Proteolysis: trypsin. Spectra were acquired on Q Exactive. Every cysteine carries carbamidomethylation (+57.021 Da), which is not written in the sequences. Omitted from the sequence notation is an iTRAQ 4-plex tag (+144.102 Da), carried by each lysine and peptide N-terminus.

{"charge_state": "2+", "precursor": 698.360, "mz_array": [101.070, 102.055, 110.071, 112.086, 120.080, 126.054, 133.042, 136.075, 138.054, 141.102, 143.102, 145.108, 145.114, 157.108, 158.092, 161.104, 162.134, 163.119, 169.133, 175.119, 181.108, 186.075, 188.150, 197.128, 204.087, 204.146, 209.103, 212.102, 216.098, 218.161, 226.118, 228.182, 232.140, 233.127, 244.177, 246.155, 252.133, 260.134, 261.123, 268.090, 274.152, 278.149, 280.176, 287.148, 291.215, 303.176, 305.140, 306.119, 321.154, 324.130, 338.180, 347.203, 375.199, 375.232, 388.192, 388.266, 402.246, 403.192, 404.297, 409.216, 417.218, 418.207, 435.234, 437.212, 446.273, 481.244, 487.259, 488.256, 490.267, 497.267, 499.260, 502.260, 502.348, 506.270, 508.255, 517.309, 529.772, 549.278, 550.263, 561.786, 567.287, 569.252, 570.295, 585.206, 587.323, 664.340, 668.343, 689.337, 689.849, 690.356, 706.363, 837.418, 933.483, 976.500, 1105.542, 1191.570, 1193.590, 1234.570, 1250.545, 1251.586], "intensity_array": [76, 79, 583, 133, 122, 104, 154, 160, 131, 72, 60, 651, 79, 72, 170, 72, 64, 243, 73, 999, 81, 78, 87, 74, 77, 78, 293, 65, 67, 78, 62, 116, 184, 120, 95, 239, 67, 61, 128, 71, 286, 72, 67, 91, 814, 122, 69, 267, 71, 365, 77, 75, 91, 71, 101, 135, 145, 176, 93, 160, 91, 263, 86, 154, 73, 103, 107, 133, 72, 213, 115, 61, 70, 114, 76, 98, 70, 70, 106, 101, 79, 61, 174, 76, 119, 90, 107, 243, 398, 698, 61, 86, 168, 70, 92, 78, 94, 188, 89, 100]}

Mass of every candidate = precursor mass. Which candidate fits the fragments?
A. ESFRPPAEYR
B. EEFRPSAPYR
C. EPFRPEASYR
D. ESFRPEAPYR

B fits best. A count of matched b and y ions gives 6 for A, 13 for B, 5 for C and 9 for D.

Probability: 99%
Ion assignments: 102.055 -> Imm-E | 112.086 -> Imm-R-17 | 120.080 -> Imm-F | 136.075 -> Imm-Y | 145.108 -> tag ion | 157.108 -> y1-18 | 158.092 -> y1-17 | 175.119 -> y1 | 246.155 -> a1 | 274.152 -> b1 | 321.154 -> y2-17 | 338.180 -> y2 | 375.199 -> a2 | 403.192 -> b2 | 418.207 -> y3-17 | 435.234 -> y3 | 437.212 -> b6-17(2+) | 481.244 -> b7(2+) | 488.256 -> y8-18(2+) | 497.267 -> y8(2+) | 506.270 -> y4 | 529.772 -> b8(2+) | 550.263 -> b3 | 561.786 -> y9(2+) | 689.337 -> b4-17 | 689.849 -> parent-17(2+) | 690.356 -> y6 | 706.363 -> b4 | 976.500 -> y8-17 | 1105.542 -> y9-17